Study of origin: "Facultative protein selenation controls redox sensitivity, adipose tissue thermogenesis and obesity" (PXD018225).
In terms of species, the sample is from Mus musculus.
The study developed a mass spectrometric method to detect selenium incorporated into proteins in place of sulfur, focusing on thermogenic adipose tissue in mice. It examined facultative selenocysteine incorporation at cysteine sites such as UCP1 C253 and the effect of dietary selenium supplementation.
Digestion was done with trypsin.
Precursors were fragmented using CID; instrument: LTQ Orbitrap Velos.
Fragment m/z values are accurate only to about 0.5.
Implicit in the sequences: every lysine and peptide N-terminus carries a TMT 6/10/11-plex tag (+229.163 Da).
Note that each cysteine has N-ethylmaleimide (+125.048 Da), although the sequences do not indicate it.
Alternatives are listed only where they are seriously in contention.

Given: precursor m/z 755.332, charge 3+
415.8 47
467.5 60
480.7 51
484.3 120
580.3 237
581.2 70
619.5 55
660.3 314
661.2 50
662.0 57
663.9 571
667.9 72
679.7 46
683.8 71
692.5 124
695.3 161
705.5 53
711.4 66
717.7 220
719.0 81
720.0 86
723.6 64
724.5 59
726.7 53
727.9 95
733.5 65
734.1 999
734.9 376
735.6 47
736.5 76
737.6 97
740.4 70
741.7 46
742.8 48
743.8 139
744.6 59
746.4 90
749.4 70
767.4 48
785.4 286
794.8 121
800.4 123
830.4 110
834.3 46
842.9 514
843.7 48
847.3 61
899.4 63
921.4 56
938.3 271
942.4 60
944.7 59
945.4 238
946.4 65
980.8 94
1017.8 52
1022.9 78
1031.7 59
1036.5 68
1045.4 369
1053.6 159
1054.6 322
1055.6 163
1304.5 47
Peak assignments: 663.9 -> b9^2, 842.9 -> b12^2, 1045.4 -> b15^2, 660.3 -> y10^2, 785.4 -> b11^2, 938.3 -> y7, 945.4 -> b6, 580.3 -> y4, 717.7 -> y11^2, 695.3 -> y5, 830.4 -> b5, 727.9 -> b10^2, 980.8 -> b14^2, 719.0 -> b10-H2O^2, 581.2 -> y4 isotope, 946.4 -> b6 isotope, 899.4 -> b13^2, 921.4 -> y7-NH3
Proposed sequence: WNGNEDMIDQDDLYER plus a sodium ion in place of a proton (+21.982 Da), site not determined
ID confidence: 40%
Precursor neutral mass: 2262.974 Da